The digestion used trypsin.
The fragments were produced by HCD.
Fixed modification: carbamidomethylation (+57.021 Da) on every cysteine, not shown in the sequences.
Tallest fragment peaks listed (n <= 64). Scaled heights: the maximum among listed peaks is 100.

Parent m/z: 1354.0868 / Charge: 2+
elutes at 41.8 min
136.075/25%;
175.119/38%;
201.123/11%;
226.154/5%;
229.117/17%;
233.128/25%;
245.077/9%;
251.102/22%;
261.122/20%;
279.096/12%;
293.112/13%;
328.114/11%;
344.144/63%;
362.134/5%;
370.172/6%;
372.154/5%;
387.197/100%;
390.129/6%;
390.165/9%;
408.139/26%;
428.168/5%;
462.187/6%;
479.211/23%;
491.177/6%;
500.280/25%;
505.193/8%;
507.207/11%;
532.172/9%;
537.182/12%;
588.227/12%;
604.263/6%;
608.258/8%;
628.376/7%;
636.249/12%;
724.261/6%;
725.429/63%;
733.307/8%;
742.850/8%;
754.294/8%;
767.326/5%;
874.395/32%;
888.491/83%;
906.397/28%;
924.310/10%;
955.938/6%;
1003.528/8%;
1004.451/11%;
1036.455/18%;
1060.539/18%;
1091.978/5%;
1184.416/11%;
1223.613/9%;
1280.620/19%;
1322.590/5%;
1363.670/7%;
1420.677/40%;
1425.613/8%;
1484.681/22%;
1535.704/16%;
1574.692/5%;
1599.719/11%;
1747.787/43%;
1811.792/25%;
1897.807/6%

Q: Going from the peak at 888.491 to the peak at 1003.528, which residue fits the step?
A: Observed difference: 115.037. Matching residue: aspartate (D). Residue mass: 115.027.

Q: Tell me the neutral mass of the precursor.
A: 2706.159 Da = 2 × (m/z − 1.00728).

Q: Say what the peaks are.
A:
- 175.119: y1
- 387.197: y3
- 500.280: y4
- 628.376: y5
- 725.429: y6
- 888.491: y7
- 1003.528: y8
- 1060.539: y9
- 1223.613: y10
- 1280.620: y11
- 1484.681: y13
- 742.850: y13²⁺
- 1599.719: y14
- 1811.792: y16
- 906.397: y16²⁺
- 1036.455: y18²⁺
- 229.117: b2
- 344.144: b3
- 507.207: b4
- 636.249: b5
- 733.307: b6
- 370.172: y3-NH3
- 1420.677: y13-CH4SO
- 1535.704: y14-CH4SO
- 1747.787: y16-CH4SO
- 874.395: y16-CH4SO²⁺
- 1004.451: y18-CH4SO²⁺
- 1091.978: y19-H2O²⁺
- 201.123: a2
- 479.211: a4
- 608.258: a5
- 226.154: internal PK
- 233.128: internal PY-CO
- 245.077: internal ED
- 251.102: internal DY-CO
- 261.122: internal PY
- 279.096: internal DY
- 293.112: internal YE
- 328.114: internal PDD
- 372.154: internal YEP-H2O
- 390.129: internal EDY-H2O
- 390.165: internal YEP
- 408.139: internal EDY
- 491.177: internal YPDD
- 505.193: internal DYEP
- 532.172: internal PDDGM[Oxidation]
- 537.182: internal EDYE
- 588.227: internal PYPDD
- 136.075: imm(Y)

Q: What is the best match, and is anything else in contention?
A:
1. VEDYEPYPDDGM[Oxidation]GYGDYPKLPDR - 0.90

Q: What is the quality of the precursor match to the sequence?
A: +5.9 ppm, based on a calculated m/z of 1354.0789.

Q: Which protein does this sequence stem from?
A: NADH dehydrogenase [ubiquinone] 1 beta subcomplex subunit 8, mitochondrial (NDUFB8, O95169), residues 59 to 81.

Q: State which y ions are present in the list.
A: y1, y3, y4, y5, y6, y7, y8, y9, y10, y11, y13, y14, y16 and y18.

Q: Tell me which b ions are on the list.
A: b2, b3, b4, b5 and b6.